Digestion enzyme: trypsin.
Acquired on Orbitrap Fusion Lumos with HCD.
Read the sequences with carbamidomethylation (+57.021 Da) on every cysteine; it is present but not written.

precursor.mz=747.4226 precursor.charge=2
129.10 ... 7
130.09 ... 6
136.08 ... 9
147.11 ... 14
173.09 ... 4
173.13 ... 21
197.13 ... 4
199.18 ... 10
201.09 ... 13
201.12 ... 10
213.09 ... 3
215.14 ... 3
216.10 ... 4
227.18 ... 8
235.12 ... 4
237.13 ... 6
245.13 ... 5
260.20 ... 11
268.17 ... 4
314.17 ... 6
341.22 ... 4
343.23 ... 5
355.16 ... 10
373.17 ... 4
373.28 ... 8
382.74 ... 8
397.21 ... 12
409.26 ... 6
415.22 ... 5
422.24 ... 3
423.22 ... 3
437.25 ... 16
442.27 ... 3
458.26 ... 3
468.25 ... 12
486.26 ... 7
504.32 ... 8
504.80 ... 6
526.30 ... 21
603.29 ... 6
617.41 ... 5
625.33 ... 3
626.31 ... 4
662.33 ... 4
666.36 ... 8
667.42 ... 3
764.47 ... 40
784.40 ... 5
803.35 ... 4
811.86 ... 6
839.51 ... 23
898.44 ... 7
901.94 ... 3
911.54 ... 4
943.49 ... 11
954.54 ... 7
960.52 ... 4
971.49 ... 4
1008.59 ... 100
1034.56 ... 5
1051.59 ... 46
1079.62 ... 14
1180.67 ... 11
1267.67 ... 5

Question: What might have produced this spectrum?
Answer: AELTAPFPPVGAPVK
Assignment confidence: confident, 99%
Close rivals: -

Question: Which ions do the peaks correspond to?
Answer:
y_1-H2O 129.10
y_1-NH3 130.09
y_1 147.11
a_2 173.09
internal PV 197.13
b_2 201.09
internal LT 215.14
internal PF 245.13
internal APV 268.17
b_3 314.17
y_3 343.23
y_8²⁺ 382.74
b_4-H2O 397.21
b_4 415.22
internal PPVGA 422.24
a_5 458.26
b_5-H2O 468.25
b_5 486.26
y_10²⁺ 504.80
y_7 667.42
y_8 764.47
y_9 911.54
y_10 1008.59
y_11 1079.62
y_12 1180.67

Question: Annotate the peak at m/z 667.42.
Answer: At m/z 667.42 the ion is y_7, which denotes the last 7 residues (PVGAPVK), charge 1+.

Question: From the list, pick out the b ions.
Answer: b2, b3, b4 and b5.

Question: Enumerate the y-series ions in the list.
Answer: y1, y3, y7, y8, y9, y10, y11 and y12.